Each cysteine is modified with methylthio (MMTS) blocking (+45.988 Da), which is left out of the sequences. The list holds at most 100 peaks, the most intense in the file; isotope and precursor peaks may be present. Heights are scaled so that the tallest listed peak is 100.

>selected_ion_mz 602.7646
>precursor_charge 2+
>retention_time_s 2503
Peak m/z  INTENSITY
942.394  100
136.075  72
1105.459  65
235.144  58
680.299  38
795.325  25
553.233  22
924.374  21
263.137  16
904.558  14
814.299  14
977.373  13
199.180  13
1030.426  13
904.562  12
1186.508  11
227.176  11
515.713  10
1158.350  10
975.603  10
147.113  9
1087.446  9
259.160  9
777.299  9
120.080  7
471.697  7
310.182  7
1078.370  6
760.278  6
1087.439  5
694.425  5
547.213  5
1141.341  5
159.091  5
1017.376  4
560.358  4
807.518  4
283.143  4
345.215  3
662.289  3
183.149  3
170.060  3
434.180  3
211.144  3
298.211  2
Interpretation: VYFDYGQYK with a sodium ion in place of a proton (+21.982 Da); the site is not settled, probability 0.90
Interpreted peaks: 147.113 = y(1); 795.325 = y(6); 942.394 = y(7); 471.697 = y(7)^2+; 1105.459 = y(8); 553.233 = y(8)^2+; 263.137 = b(2); 547.213 = b(4); 924.374 = y(7)-H2O; 1087.446 = y(8)-H2O; 235.144 = a(2); 120.080 = imm(F); 136.075 = imm(Y)

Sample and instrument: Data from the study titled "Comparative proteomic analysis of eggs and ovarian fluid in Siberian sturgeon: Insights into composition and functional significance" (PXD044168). Origin (species): Acipenser baerii. Egg proteins extracted in urea/CHAPS lysis buffer; FASP digestion with TCEP/MMTS and trypsin; Evosep One 88 min gradient on C18 AQ column; Orbitrap Exploris 480 data-dependent acquisition, top 40, HCD NCE 30%. The sample was digested using trypsin. These spectra were measured on Orbitrap Exploris 480.